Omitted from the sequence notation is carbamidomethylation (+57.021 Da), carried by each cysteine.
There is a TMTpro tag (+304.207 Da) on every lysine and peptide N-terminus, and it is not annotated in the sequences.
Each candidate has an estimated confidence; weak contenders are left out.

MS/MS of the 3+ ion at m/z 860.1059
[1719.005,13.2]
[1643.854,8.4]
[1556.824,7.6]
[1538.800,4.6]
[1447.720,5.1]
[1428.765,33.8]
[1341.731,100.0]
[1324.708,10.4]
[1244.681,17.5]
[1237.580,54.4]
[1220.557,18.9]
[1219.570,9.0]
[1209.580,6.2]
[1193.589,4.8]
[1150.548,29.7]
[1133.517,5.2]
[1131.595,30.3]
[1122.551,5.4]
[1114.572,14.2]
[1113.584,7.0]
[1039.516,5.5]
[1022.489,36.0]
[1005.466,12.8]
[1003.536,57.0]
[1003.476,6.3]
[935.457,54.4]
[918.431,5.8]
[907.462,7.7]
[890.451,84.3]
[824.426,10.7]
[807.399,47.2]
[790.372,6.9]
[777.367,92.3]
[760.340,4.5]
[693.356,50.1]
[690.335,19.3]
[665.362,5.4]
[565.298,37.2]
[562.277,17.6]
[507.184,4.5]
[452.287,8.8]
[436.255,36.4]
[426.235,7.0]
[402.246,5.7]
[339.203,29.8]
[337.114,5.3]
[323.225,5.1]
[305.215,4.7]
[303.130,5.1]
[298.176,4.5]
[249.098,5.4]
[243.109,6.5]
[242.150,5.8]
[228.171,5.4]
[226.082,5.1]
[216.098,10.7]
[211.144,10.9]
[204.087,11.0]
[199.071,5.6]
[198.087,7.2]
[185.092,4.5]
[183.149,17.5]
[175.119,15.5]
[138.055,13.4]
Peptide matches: {"MEQNQSQSPLQLLSQCNIR": "99%"}
Modifications: only the fixed ones; Calculated mass: 2577.2964 Da; Explained intensity: 91%; Backbone bonds with an ion: 17 of 18; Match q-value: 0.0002; Organism: Rattus norvegicus; Precursor neutral mass: 2577.296 Da; Order not fixed by the main ion series: N17-I18
Ions assigned: 175.119: y1, 183.149: internal PL-CO, 185.092: internal SP, 198.087: internal QS-H2O, 211.144: internal PL, 216.098: internal QS, 242.150: internal LQ, 243.109: internal QN, 298.176: internal SPL, 303.130: internal SQS, 305.215: intact tag, 339.203: internal PLQ, 402.246: y3, 426.235: internal QSPL, 436.255: b1, 452.287: internal PLQL, 562.277: y4, 565.298: b2, 665.362: a3, 690.335: y5, 693.356: b3, 760.340: y6-NH3, 777.367: y6, 790.372: b4-NH3, 807.399: b4, 890.451: y7, 907.462: a5, 918.431: b5-NH3, 935.457: b5, 1003.536: y8, 1005.466: b6-NH3, 1022.489: b6, 1113.584: y9-H2O, 1114.572: y9-NH3, 1122.551: a7, 1131.595: y9, 1133.517: b7-NH3, 1150.548: b7, 1209.580: a8, 1219.570: b8-H2O, 1220.557: b8-NH3, 1237.580: b8, 1244.681: y10, 1324.708: y11-NH3, 1341.731: y11, 1428.765: y12, 1447.720: b10, 1538.800: y13-H2O, 1556.824: y13, 1643.854: y14

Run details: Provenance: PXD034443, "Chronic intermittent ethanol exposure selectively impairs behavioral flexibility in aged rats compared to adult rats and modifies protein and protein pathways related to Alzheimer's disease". Sample organism: Rattus norvegicus. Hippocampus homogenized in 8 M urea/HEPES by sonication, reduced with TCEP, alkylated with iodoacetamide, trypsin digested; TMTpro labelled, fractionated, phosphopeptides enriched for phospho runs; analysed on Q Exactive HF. Sample details: material: hippocampus; time: aged (70 weeks old at start); tmt mix: ethanol gavage and water gavage rats; fraction: 6. Protease used: trypsin. Mass spectrometer used: Q Exactive HF.